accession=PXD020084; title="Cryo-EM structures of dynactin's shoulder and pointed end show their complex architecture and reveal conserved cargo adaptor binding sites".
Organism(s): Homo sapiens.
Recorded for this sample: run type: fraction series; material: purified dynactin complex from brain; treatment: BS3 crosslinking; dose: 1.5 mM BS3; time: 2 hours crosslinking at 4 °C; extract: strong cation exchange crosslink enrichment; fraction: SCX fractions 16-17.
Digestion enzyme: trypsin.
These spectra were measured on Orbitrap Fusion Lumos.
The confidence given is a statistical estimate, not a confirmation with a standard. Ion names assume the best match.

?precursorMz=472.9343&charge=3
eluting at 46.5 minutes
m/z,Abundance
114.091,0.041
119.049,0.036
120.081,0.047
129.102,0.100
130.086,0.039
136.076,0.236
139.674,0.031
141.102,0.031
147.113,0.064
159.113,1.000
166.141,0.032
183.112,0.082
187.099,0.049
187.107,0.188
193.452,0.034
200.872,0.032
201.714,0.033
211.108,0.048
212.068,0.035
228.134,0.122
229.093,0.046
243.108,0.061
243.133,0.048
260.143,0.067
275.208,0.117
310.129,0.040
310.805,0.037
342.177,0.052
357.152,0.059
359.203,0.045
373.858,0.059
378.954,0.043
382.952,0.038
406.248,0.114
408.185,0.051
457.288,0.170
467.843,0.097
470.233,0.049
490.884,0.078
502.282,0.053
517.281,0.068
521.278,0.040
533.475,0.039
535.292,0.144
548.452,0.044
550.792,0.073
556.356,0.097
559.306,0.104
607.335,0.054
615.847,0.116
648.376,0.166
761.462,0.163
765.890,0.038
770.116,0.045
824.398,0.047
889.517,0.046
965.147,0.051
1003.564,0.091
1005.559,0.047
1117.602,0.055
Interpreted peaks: 147.113 is y1 +K; 275.208 is y2 +K; 406.248 is y3 +M; 535.292 is y4 +E; 648.376 is y5 +L; 761.462 is y6 +L; 889.517 is y7 +Q; 1003.564 is y8 +N; 502.282 is y8++; 1117.602 is y9 +N; 559.306 is y9++; 615.847 is y10++ +L; 187.107 is b2 +SV; 129.102 is y1-H2O; 130.086 is y1-NH3; 517.281 is y4-H2O; 550.792 is y9-NH3++; 607.335 is y10-NH3++; 159.113 is a2; 228.134 is int. LN; 229.093 is int. NN; 243.108 is int. NQ; 243.133 is int. LE; 260.143 is int. MK; 342.177 is int. LNN; 357.152 is int. NNQ; 470.233 is int. LNNQ
Likeliest peptide: SVLNNQLLEMKK
Estimated confidence: high
Modified residues: none
Calculated mass: 1415.7806 Da
Precursor error: +0.3 ppm
Intensity explained: 64%
Organism: Homo sapiens
Observed mass: 1415.781 Da
Order taken from the database: S1-V2